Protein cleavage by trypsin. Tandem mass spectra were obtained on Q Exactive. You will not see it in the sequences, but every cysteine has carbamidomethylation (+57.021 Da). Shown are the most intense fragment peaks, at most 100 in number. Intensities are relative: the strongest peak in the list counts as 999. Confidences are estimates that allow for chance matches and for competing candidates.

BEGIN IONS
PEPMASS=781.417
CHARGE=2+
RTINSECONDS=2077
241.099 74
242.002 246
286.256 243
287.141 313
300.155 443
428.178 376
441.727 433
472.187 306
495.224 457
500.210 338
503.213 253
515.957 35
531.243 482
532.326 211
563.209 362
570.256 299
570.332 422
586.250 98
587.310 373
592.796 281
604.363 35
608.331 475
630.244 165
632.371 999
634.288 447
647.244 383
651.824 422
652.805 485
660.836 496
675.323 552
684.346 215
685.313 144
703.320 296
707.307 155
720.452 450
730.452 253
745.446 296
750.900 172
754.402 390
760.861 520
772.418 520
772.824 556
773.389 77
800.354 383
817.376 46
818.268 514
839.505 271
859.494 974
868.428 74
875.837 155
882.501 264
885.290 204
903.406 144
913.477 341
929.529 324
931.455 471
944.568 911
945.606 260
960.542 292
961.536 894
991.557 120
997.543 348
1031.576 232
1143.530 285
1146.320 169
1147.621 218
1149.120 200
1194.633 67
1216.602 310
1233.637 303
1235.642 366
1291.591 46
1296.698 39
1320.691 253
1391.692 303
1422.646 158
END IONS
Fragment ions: 632.37: y6+; 745.45: y7+; 859.49: y8+; 960.54: y9+; 1031.58: y10+; 1233.64: y12+; 660.84: y13++; 1391.69: y14+; 531.24: b6+; 703.32: b8+; 817.38: b9+; 1216.60: y12-NH3+; 651.82: y13-H2O++; 685.31: b8-H2O+; 675.32: a8+
Possible peptides:
* AVASSDATNITATIAR [confident]
PTMs: none
Chemical formula: C64H112N20O25
Explained intensity: 25%
Species: Chlamydomonas reinhardtii
Observed mass: 1560.819 Da
Order not fixed by the main ion series: A1-V2, S5-D6, T11-R16